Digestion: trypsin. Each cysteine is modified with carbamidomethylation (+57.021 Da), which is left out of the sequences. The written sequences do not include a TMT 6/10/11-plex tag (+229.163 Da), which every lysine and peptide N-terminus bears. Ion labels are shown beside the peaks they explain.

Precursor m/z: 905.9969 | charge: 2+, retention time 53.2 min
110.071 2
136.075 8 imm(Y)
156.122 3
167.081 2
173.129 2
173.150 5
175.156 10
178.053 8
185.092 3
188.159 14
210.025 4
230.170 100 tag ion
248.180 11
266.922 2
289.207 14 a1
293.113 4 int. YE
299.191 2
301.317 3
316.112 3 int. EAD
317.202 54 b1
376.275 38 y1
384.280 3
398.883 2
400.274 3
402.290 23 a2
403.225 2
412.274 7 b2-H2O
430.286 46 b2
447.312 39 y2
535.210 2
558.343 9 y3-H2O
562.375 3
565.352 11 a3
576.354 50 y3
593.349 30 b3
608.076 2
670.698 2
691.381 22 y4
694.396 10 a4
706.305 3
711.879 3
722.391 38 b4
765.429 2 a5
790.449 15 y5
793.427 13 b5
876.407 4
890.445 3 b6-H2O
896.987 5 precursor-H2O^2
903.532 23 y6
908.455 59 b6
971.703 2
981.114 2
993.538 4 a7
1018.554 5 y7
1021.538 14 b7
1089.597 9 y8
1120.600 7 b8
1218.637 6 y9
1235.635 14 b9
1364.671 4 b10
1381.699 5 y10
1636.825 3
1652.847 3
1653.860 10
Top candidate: SLYEADLVDEAK
Assignment confidence: confident
Share of listed intensity explained: 85%
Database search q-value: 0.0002
Neutral mass: 1809.979 Da
Order taken from the database: none